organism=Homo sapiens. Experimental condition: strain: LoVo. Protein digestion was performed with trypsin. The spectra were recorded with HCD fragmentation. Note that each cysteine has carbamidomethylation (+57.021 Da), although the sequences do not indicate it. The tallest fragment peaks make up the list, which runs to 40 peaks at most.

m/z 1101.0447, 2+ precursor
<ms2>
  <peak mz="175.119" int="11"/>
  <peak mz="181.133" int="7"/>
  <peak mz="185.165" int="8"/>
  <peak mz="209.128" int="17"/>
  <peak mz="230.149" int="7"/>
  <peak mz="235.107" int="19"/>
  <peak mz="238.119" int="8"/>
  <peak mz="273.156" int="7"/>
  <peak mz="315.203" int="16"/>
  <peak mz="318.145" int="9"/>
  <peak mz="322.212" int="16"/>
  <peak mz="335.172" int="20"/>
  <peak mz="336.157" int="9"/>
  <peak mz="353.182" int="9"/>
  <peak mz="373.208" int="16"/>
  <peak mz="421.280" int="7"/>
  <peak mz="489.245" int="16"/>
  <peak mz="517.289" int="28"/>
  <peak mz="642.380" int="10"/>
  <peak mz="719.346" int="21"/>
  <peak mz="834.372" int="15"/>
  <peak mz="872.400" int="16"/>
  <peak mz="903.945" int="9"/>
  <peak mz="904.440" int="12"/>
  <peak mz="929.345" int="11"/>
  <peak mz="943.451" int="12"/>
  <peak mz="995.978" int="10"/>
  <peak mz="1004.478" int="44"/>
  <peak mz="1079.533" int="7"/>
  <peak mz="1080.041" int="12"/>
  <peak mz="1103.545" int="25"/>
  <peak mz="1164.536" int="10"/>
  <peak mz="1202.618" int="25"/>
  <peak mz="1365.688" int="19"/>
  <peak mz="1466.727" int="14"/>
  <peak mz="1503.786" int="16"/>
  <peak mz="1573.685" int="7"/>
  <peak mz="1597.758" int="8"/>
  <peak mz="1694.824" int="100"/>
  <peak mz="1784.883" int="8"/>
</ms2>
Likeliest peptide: YATK[Carbamyl]PMTYVVGIDSDGWVR
Estimated confidence: 0.85
Close rivals: [Carbamyl]-YATKPMTYVVGIDSDGWVR, 0.15
Mods: carbamylation on K4
Mass error: +5.7 ppm
Protein's organism: Homo sapiens
Observed mass: 2200.075 Da
Stretches of unproven order: Y1-A2, G11-I12, S14-D15, G16-V18
Peak labels (best match): y15 1694.824 | y9 1004.478 | y4 517.289 | y11 1202.618 | y10 1103.545 | y6 719.346 | y12 1365.688 | b2 235.107 | b4-H2O 489.245 | y7 834.372 | y13 1466.727 | y1 175.119 | b3-H2O 318.145 | b3 336.157 | y14 1597.758 | internal TK[Carbamyl] 273.156